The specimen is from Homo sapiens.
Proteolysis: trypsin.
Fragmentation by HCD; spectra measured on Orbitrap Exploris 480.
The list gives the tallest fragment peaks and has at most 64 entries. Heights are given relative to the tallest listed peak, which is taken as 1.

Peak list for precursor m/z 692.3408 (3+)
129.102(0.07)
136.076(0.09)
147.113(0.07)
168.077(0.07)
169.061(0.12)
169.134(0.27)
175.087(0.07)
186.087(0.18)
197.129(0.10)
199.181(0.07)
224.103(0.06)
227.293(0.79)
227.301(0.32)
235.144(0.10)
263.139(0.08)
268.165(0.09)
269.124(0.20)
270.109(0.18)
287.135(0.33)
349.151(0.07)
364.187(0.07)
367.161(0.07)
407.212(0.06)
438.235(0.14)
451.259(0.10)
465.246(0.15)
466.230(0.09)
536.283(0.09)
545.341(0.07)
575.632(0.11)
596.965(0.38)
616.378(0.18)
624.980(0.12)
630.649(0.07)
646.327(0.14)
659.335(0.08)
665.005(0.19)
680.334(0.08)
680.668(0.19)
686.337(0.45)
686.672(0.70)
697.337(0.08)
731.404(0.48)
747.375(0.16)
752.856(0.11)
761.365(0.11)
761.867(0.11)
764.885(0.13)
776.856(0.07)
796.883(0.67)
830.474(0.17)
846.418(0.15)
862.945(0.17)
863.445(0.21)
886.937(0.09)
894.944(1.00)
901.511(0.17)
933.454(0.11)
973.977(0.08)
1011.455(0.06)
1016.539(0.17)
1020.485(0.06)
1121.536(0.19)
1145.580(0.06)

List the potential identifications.
QGTPVAQM[Oxidation]TEDAVDAERLK [99%]

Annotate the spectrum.
129.102 → y1-H2O
147.113 → y1
168.077 → b2-H2O
169.061 → b2-NH3
169.134 → int. PV-CO
186.087 → b2
197.129 → int. PV
268.165 → int. PVA
269.124 → b3-H2O
270.109 → b3-NH3
287.135 → b3
367.161 → b4-NH3
451.259 → y8++
465.246 → b5-H2O
466.230 → b5-NH3
536.283 → b6-H2O
545.341 → y4
596.965 → y16+++
616.378 → y5
630.649 → y17+++
686.337 → prec-H2O+++
686.672 → prec-NH3+++
697.337 → y12++
731.404 → y6
752.856 → y13-NH3++
761.365 → y13++
761.867 → y13++ 13C
764.885 → y14-CH4SO++
796.883 → y14++
830.474 → y7
846.418 → y15++
862.945 → y16-CH4SO++
863.445 → y16-CH4SO++ 13C
894.944 → y16++
901.511 → y8
973.977 → y18++
1016.539 → y9
1145.580 → y10